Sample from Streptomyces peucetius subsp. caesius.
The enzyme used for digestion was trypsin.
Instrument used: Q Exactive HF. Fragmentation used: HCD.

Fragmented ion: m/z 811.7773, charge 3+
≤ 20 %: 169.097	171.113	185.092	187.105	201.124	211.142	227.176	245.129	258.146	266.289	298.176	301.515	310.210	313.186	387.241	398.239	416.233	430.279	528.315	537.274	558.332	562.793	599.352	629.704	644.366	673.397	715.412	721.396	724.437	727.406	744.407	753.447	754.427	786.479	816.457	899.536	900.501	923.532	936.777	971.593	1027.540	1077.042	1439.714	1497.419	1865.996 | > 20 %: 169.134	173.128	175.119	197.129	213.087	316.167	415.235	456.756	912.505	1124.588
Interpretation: SLPVPFAVLAGAWPDPAWQAALR
Certainty: 90%
Modifications: none | Molecular formula: C117H173N29O28 | Calculated monoisotopic mass: 2432.3005 Da | Bond coverage: 9 of 22 | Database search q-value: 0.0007 | Neutral mass: 2432.310 Da | Order not shown by the fragments: S1-L2, V4-W13, P16-A17, A20-L22
Marked peaks:
175.119  y1
430.279  y4
558.332  y5
744.407  y6
912.505  y8
456.756  y8(2+)
1027.540  y9
1124.588  y10
562.793  y10(2+)
201.124  b2
298.176  b3
173.128  a2
169.097  int. PA
169.134  int. PV-28
171.113  int. AV
185.092  int. PD-28
197.129  int. PV
213.087  int. PD
245.129  int. PF
313.186  int. LAGA
316.167  int. PFA
415.235  int. VPFA
528.315  int. PFAVL
599.352  int. PFAVLA